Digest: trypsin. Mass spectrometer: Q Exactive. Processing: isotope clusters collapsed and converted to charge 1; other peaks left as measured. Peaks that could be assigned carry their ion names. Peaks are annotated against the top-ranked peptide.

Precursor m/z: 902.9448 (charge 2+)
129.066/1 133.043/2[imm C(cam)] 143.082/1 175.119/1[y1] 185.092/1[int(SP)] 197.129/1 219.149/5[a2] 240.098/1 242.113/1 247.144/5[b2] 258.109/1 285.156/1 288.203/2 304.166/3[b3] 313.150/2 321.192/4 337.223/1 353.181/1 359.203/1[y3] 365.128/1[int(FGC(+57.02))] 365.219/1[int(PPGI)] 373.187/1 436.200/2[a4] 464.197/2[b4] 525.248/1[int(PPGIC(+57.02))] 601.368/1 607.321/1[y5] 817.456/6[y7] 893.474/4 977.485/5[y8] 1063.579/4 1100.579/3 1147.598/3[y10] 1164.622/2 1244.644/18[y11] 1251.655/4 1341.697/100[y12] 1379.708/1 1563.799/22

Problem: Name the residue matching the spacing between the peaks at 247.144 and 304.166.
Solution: The difference is 57.022, which corresponds to glycine (G), residue mass 57.021.

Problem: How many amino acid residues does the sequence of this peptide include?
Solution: The peptide has 16 residues.

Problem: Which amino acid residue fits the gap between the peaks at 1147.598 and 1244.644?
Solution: Gap of 97.046 observed, consistent with residue mass 97.053 for proline (P).

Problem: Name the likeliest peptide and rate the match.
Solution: VFGC(+57.02)PPGIC(+57.02)PITFSPR
Estimated probability: 99%

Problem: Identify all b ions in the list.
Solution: b2, b3 and b4.